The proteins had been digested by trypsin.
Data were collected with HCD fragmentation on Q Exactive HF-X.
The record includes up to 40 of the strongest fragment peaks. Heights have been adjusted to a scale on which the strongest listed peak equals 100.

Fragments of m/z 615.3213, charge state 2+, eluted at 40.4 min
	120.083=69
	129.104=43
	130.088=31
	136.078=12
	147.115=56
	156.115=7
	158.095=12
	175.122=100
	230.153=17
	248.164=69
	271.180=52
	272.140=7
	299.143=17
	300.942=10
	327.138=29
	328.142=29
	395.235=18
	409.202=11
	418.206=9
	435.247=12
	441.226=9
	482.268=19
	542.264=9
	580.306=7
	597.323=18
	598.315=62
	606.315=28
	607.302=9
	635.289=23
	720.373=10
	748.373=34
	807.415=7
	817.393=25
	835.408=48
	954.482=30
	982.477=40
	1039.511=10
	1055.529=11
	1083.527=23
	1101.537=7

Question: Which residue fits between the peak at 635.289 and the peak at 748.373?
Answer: With a residue mass of 113.084, leucine or isoleucine (L/I) matches the gap of 113.084.

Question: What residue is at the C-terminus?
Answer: Lysine, symbol K.

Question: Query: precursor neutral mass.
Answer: 1228.628 Da; that is (m/z − 1.00728) times 2.

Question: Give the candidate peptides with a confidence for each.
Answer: RDEYALSFTK (confidence 99%)

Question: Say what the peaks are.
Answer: imm F = 120.083; y2 = 248.164; y1 = 147.115; b7 = 835.408; y1-H2O = 129.104; b8 = 982.477; b6 = 748.373; y1-NH3 = 130.088; a8 = 954.482; parent-H2O++ = 606.315; b7-H2O = 817.393; b5 = 635.289; b9 = 1083.527; y4 = 482.268; y3 = 395.235; y2-H2O = 230.153; imm Y = 136.078; y9-H2O = 1055.529; b7-H2O++ = 409.202; b7++ = 418.206; b9++ = 542.264; a7 = 807.415; b2 = 272.140

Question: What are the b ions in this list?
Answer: b2, b5, b6, b7, b8 and b9.

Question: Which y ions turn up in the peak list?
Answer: y1, y2, y3 and y4.

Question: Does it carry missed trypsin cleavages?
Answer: The sequence shows 1: after R1.

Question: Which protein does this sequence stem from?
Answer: Anaerobic ribonucleoside-triphosphate reductase (nrdD, A0A291BWD3, Brochothrix thermosphacta), residues 167 to 176.